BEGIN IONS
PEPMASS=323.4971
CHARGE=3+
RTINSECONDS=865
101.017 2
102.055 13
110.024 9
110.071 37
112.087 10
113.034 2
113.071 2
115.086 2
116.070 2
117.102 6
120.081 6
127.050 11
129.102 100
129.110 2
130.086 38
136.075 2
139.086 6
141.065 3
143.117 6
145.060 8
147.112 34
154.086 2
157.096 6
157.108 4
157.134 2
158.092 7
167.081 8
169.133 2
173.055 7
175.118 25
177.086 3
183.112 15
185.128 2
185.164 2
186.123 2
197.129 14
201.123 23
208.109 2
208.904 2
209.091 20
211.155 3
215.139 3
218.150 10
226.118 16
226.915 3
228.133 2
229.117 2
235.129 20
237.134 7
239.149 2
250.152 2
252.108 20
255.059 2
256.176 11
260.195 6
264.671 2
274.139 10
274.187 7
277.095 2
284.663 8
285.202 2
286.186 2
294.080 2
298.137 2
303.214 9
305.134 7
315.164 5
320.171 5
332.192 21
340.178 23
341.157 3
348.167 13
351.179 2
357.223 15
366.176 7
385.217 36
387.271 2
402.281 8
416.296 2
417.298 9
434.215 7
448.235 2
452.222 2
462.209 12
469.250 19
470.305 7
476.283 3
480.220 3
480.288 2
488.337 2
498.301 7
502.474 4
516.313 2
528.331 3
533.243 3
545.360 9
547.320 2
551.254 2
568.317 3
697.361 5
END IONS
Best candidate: DGVEVHNAK
Confidence in the match: 99%
Monoisotopic mass: 967.4723 Da | Intensity explained: 46% | Backbone bonds with an ion: 7 of 8 | Cleavage: one end was not made by the enzyme | Order taken from the database: D1-G2
Fragment assignments:
| m/z | ion |
|---|---|
| 147.112 | y1+ +K |
| 218.150 | y2+ +A |
| 332.192 | y3+ +N |
| 469.250 | y4+ +H |
| 235.129 | y4++ |
| 568.317 | y5+ +V |
| 284.663 | y5++ |
| 697.361 | y6+ +E |
| 173.055 | b2+ +DG |
| 129.102 | y1-H2O+ |
| 130.086 | y1-NH3+ |
| 201.123 | y2-NH3+ |
| 315.164 | y3-NH3+ |
| 452.222 | y4-NH3+ |
| 340.178 | y6-H2O++ |
| 145.060 | a2+ |
| 348.167 | internal EVH-H2O |
| 351.179 | internal VHN |
| 366.176 | internal EVH |
| 480.220 | internal EVHN |
| 102.055 | Imm-E |
| 110.071 | Imm-H |

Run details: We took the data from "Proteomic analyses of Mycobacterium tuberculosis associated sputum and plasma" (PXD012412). The study's record names Mycobacterium tuberculosis and Homo sapiens. Experimental condition: extract: FASP tryptic digest. Digestion enzyme: trypsin. Acquisition: HCD on Q Exactive.